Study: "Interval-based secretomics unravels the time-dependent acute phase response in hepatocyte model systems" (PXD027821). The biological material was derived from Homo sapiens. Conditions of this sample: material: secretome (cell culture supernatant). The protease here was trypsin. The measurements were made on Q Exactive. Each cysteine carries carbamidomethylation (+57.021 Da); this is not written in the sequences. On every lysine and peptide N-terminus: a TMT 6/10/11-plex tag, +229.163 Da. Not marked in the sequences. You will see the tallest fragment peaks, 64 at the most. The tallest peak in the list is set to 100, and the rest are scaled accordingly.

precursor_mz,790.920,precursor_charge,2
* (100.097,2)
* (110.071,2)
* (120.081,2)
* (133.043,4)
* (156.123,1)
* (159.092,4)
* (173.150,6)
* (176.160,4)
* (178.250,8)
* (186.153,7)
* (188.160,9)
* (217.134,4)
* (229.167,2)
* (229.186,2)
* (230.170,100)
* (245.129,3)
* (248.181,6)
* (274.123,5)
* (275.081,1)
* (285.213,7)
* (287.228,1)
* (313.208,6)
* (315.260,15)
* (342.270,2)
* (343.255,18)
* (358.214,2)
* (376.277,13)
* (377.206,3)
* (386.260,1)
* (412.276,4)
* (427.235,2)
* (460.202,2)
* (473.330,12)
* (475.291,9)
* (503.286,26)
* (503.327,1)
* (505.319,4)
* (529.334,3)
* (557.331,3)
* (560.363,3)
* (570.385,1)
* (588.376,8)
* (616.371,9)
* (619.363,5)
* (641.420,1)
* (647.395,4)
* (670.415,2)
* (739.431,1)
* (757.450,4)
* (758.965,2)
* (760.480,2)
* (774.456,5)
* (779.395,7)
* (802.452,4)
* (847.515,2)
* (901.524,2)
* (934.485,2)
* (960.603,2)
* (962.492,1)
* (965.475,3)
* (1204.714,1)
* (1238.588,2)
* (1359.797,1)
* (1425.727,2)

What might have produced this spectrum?
ICLWCNEK
Confidence in the match: confident, 99%

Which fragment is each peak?
133.043 is C(cam) immonium | 159.092 is W immonium | 230.170 is whole tag | 315.260 is a1 | 343.255 is b1 | 376.277 is y1 | 460.202 is int CLW | 475.291 is a2 | 503.286 is b2 | 505.319 is y2 | 588.376 is a3 | 616.371 is b3 | 619.363 is y3 | 774.456 is a4 | 779.395 is y4 | 802.452 is b4 | 965.475 is y5 | 1238.588 is y7

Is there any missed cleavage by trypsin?
It has none.

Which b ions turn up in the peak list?
b1, b2, b3 and b4.